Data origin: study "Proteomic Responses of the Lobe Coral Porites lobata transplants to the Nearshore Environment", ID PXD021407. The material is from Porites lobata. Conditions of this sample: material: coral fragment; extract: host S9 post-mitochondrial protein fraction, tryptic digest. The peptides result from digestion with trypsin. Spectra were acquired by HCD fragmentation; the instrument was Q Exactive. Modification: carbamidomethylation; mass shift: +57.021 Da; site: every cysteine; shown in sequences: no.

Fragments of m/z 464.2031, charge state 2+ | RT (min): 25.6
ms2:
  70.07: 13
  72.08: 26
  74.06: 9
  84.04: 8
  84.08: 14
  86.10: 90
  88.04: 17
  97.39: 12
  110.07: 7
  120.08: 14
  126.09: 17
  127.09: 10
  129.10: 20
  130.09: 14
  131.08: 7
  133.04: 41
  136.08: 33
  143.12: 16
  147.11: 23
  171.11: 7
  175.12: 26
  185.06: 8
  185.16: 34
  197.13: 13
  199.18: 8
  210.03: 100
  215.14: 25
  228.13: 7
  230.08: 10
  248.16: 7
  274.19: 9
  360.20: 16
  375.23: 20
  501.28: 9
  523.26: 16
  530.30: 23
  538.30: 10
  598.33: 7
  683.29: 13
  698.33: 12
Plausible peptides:
- DNCYTVR (85%)
Elemental formula: C37H58N12O14S; Monoisotopic mass: 926.3916 Da; Mass error: +0.0 ppm; Matched intensity: 28%; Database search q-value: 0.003; Protein's organism: Porites lobata; Precursor neutral mass: 926.392 Da; Cleavage: one end was not made by the enzyme; Residues the ladder does not order: D1-N2
Assigned peaks: 72.08: immonium V, 74.06: immonium T, 88.04: a1, 133.04: immonium C(cam), 136.08: immonium Y, 175.12: y1, 230.08: b2, 274.19: y2, 375.23: y3, 538.30: y4, 698.33: y5